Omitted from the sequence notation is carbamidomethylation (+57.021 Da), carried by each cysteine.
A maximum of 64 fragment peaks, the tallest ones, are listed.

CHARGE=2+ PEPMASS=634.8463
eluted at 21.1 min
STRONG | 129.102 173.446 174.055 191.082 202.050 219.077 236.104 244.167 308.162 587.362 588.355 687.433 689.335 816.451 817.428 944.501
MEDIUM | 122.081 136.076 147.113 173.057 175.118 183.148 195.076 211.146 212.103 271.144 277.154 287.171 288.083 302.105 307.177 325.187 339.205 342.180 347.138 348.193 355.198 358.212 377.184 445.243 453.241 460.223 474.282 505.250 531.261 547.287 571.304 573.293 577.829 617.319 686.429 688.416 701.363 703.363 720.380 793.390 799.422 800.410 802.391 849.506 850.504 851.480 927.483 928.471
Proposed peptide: NPLQLDSKEPK [low, 50%] or NPLQIDSKEPK [low, 50%]
These differ only by I and L, which have the same mass.
Measured neutral mass: 1267.678 Da
Fragment annotation for the first candidate: 147.11 y1; 244.17 y2; 703.36 y6; 816.45 y7; 944.50 y8; 577.83 y10++; 212.10 b2; 325.19 b3; 453.24 b4; 129.10 y1-H2O; 355.20 y3-H2O; 571.30 y5-NH3; 799.42 y7-NH3; 927.48 y8-NH3; 195.08 b2-NH3; 307.18 b3-H2O; 308.16 b3-NH3; 339.21 int. PLQ
Apparently also in the isolation window: DGDEYVLNGRK/2 at m/z 633.31, with 173.06 b2; 288.08 b3; 474.28 y4; 587.36 y5; 686.43 y6

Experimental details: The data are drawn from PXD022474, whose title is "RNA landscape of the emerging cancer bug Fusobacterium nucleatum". Source species: Fusobacterium nucleatum subsp. nucleatum ATCC 23726. Sample conditions: strain: ATCC 23726. Protease used: trypsin. Acquisition details: instrument Orbitrap Fusion, fragmentation HCD.